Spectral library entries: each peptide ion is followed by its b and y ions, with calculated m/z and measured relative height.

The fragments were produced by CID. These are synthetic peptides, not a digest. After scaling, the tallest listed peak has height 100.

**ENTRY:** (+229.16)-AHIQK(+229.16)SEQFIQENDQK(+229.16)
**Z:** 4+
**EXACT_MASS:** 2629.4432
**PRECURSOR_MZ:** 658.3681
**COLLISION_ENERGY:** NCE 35
m/z,I(rel),Ion
252.6708,3,y2^2
346.2271,3,b5^3
375.2378,6,b6^3
418.2520,6,b7^3
431.7270,12,y5^2
438.2662,6,b2
495.7563,16,y6^2
547.6556,100,b10^3
551.3503,3,b3
552.2983,6,y7^2
562.3530,3,b6^2
619.3613,56,y3
625.8326,6,y8^2
626.8743,19,b7^2
733.4042,53,y4
764.4378,53,b9^2
820.9799,84,b10^2
862.4468,34,y5
885.0092,56,b11^2
949.5305,59,b12^2
990.5054,22,y6
1006.5519,19,b13^2
1064.0654,12,b14^2

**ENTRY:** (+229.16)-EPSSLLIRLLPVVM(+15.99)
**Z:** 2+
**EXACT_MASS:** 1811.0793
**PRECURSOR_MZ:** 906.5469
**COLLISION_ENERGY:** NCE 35
m/z,I(rel),Ion
359.2128,32,b1
461.2428,12,y4
543.2976,5,b3
563.3451,7,b8^2
574.3269,7,y5
619.8871,9,b9^2
630.3297,4,b4
676.4291,30,b10^2
724.9556,9,b11^2
743.4137,7,b5
774.4897,54,b12^2
824.0240,100,b13^2
843.5121,5,y7
856.4977,14,b6
956.5961,2,y8
969.5818,5,b7
1069.6802,4,y9
1125.6830,4,b8
1182.7643,2,y10
1238.7670,4,b9
1351.8511,29,b10
1356.8284,25,y12
1453.8811,32,y13
1547.9723,4,b12

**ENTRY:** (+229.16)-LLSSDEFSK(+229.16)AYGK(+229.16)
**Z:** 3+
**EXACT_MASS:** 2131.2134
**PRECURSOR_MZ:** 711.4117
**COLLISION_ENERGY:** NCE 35
m/z,I(rel),Ion
343.2543,17,b1
376.2757,17,y1
433.2972,32,y2
456.3383,13,b2
512.8314,9,y5^2
543.3704,9,b3
556.3474,11,y6^2
596.3605,21,y3
629.8817,32,y7^2
630.4024,11,b4
667.3976,25,y4
694.4030,100,y8^2
733.4188,26,b9^2
745.4293,47,b5
751.9164,8,y9^2
768.9373,25,b10^2
795.4324,15,y10^2
838.9484,42,y11^2
850.4690,26,b11^2
874.4719,17,b6
878.9797,6,b12^2
895.4905,68,y12^2
1021.5403,8,b7
1024.6555,2,y5

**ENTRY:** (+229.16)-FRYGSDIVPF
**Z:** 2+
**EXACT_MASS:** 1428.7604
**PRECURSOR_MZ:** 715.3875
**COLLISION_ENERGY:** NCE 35
m/z,I(rel),Ion
263.1390,31,y2
362.2074,2,y3
377.2386,1,b1
478.2454,42,b6^2
527.2719,3,y9^2
533.3397,1,b2
534.7874,27,b7^2
584.3217,100,b8^2
632.8480,21,b9^2
955.4835,5,b6
1068.5675,9,b7
1167.6360,75,b8

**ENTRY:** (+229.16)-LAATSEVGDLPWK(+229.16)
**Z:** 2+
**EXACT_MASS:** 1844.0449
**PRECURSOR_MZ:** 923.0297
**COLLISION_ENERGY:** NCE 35
m/z,I(rel),Ion
343.2543,9,b1
376.2757,16,y1
414.2914,12,b2
485.3285,13,b3
562.3550,6,y2
586.3762,12,b4
659.4078,65,y3
673.4082,5,b5
772.4919,98,y4
802.4508,23,b6
887.5188,7,y5
901.5192,30,b7
944.5403,25,y6
958.5406,7,b8
1043.6086,17,y7
1073.5676,100,b9
1172.6512,5,y8
1186.6517,38,b10
1259.6833,11,y9
1360.7310,11,y10
1431.7681,11,y11
1469.7838,6,b12
1502.8052,10,y12

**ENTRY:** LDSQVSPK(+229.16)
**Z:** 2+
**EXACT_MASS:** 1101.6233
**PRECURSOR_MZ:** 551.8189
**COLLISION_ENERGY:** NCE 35
m/z,I(rel),Ion
229.1183,2,b2
316.1503,2,b3
376.2757,18,y1
394.2474,3,y5^2
437.7634,16,y6^2
444.2089,9,b4
473.3285,86,y2
495.2769,2,y7^2
543.2773,72,b5
560.3605,100,y3
630.3093,31,b6
659.4290,24,y4